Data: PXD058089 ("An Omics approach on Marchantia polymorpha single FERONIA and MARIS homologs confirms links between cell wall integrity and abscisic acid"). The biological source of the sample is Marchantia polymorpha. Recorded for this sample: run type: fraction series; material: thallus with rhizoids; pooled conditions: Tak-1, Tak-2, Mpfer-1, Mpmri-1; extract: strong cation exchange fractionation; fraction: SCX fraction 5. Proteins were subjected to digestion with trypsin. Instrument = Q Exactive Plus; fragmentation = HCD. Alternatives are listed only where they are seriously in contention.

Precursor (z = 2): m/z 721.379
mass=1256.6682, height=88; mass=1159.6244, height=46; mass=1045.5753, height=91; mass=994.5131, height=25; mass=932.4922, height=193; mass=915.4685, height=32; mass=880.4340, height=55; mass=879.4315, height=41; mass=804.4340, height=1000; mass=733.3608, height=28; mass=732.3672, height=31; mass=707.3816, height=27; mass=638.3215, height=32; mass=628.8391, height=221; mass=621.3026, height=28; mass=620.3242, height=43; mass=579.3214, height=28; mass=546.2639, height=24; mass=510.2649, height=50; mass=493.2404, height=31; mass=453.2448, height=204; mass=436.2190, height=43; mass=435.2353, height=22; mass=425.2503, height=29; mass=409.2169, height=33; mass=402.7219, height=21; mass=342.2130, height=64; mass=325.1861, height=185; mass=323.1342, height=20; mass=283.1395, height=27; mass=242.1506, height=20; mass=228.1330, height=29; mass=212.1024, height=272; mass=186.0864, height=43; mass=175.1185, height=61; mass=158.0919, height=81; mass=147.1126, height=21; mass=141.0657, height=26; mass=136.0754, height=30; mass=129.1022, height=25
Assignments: 175.1185 y1 +R, 409.2169 y3 +YA, 579.3214 y5 +AV, 707.3816 y7 +GA, 804.4340 y8 +P, 402.7219 y8 2+, 932.4922 y9 +Q, 1045.5753 y10 +L, 1159.6244 y11 +N, 1256.6682 y12 +P, 628.8391 y12 2+, 186.0864 b2 +NA, 283.1395 b3 +P, 510.2649 b5 +NL, 638.3215 b6 +Q, 915.4685 y9-NH3, 493.2404 b5-NH3, 621.3026 b6-NH3, 158.0919 a2, 212.1024 PN internal, 228.1330 NL internal, 242.1506 LQ internal, 325.1861 PNL internal, 453.2448 PNLQ internal, 136.0754 imm Y
Peptide: NAPNLQPGAAVYAR
Match probability: 0.99
Formula: C63H100N20O19 | Share of listed intensity explained: 85% | Backbone bonds with an ion: 9 of 13 | From protein: Ribosomal RNA-processing protein 40 (Mp_1g16490, A0AAF6AQU3) | Residues: 118-131 | Protein's organism: Marchantia polymorpha | Observed mass: 1440.743 Da